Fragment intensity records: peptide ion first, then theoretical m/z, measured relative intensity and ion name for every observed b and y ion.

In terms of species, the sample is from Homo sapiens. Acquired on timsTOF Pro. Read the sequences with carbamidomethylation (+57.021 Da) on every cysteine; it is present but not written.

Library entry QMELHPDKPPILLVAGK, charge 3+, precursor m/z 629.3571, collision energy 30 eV
1247.772=45 y12; 1150.719=32 y11; 979.467=45 b8; 907.598=100 y9; 879.503=39 y16++;
851.372=48 b7; 813.983=60 y15++; 810.545=48 y8; 749.461=43 y14++; 713.492=28 y7;
692.919=57 y13++; 643.832=14 b11++; 639.292=43 b5; 624.390=48 y12++; 600.408=77 y6;
575.863=40 y11++; 538.763=17 b9++; 487.324=5 y5; 454.302=98 y9++; 389.149=71 b3;
374.240=60 y4

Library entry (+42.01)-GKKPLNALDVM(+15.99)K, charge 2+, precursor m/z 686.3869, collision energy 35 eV
864.530=91 b8; 751.446=83 b7; 692.365=95 y6; 621.328=89 y5; 566.366=95 b5;
508.244=100 y4; 453.282=89 b4

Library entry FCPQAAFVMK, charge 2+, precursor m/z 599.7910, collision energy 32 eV
1051.506=3 y9; 891.476=100 y8; 794.423=9 y7; 675.292=14 b6; 666.364=34 y6;
604.255=11 b5; 595.327=30 y5; 533.218=13 b4; 524.290=29 y4; 377.222=53 y3;
308.106=22 b2; 278.153=37 y2

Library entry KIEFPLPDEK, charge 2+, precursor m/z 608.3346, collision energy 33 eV
1087.567=35 y9; 974.483=27 y8; 845.440=39 y7; 698.372=59 y6; 518.297=44 b4;
488.235=36 y4; 276.155=100 y2

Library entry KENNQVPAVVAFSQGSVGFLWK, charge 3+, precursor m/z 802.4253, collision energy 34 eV
1595.858=16 y15; 1326.684=34 y12; 1255.647=14 y11; 1150.621=52 b11; 1108.579=31 y10;
1079.584=48 b10; 980.516=17 b9; 980.500=53 b19++; 893.488=57 y8; 881.448=56 b8;
836.466=50 y7; 785.405=64 b15++; 749.434=16 y6; 713.380=85 y13++; 713.358=32 b6;
692.865=89 b13++; 663.846=59 y12++; 650.366=22 y5; 649.349=88 b12++; 628.327=88 y11++;
614.289=42 b5; 593.345=72 y4; 575.814=62 b11++; 554.793=100 y10++; 540.296=38 b10++;
511.277=50 y9++; 490.762=67 b9++; 446.276=51 y3; 441.227=74 b8++; 333.192=73 y2

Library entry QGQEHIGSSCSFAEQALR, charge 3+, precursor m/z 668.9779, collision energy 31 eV
1312.595=29 y12; 921.479=9 y8; 834.447=27 y7; 695.296=100 b13++; 687.378=41 y6;
616.341=52 y5; 487.299=50 y4; 462.712=44 b9++; 417.727=91 y7++; 359.240=28 y3

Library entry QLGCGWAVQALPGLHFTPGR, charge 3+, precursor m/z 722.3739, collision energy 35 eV
1463.812=27 y14; 1165.648=28 y11; 1094.611=17 y10; 1019.028=56 y19++; 981.526=56 y9;
853.960=65 y16++; 827.452=59 y7; 773.340=35 b7; 732.410=27 y14++; 702.303=68 b6;
577.309=51 y5; 491.267=70 y9++; 430.241=100 y4; 357.688=76 y6++; 299.171=34 b3

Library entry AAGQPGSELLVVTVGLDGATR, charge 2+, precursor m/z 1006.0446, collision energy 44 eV
1683.928=23 y17; 1200.695=38 y12; 1122.615=21 b12; 1087.611=100 y11; 1023.547=21 b11;
988.542=85 y10; 924.479=86 b10; 889.474=42 y9; 811.394=63 b9; 788.426=60 y8;
698.310=85 b8; 689.358=71 y7; 632.336=52 y6; 569.268=87 b7; 519.252=92 y5;
482.236=84 b6; 404.225=80 y4; 328.162=82 b4

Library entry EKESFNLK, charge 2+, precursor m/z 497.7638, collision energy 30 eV
865.478=41 y7; 737.383=100 y6; 608.340=60 y5; 521.308=77 y4; 474.219=44 b4;
387.187=56 b3; 374.240=61 y3; 260.197=67 y2

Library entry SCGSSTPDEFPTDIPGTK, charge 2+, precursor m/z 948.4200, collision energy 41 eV
1648.770=6 y16; 1504.717=23 y14; 1494.605=38 b14; 1417.685=4 y13; 1381.521=8 b13;
1316.637=54 y12; 1266.494=5 b12; 1219.584=4 y11; 1165.447=16 b11; 1104.557=15 y10;
1068.394=14 b10; 975.515=33 y9; 921.325=27 b9; 828.446=100 y8; 792.283=3 b8;
731.393=23 y7; 630.346=22 y6; 580.203=26 b6; 515.319=17 y5; 479.155=40 b5;
402.235=56 y4; 392.123=22 b4; 305.182=35 y3; 305.091=20 b3; 248.070=31 b2